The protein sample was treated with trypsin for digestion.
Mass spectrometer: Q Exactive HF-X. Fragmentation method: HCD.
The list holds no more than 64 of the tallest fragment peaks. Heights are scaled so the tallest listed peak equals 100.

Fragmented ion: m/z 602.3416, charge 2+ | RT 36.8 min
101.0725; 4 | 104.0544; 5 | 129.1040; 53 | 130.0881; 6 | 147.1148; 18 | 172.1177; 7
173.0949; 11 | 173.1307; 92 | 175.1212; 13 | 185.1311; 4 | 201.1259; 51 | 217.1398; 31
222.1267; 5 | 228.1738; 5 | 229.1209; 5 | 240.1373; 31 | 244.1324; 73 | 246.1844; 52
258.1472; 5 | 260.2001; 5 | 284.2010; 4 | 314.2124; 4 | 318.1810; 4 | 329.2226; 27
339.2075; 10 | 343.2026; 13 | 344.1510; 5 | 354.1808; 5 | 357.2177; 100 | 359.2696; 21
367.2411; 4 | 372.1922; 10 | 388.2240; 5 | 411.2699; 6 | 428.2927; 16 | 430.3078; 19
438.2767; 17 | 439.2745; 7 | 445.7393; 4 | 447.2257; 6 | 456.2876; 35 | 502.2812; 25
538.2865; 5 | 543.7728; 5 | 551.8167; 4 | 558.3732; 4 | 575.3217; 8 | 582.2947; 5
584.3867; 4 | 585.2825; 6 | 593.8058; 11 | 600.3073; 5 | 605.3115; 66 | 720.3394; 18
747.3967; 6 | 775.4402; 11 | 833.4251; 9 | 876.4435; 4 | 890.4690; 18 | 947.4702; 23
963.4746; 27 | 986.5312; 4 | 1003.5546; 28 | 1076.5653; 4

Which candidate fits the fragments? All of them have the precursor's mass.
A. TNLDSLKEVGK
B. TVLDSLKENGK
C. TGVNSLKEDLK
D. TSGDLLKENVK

B fits best.

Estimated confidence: almost certain
Explained peaks: y1 147.11; y3 318.18; y4 447.23; y5 575.32; y7 775.44; y7++ 388.22; y8 890.47; y8++ 445.74; y9 1003.55; y9++ 502.28; y10++ 551.82; b2 201.13; b3 314.21; y1-H2O 129.10; y1-NH3 130.09; y9-NH3 986.53; a2 173.13; internal SLK 329.22
Likely interfering peptide: EKNIDPFGER (2+), giving y1 175.12; b2 258.15; b3 372.19; b5 600.31; y5 605.31; y6 720.34; y7 833.43; y8 947.47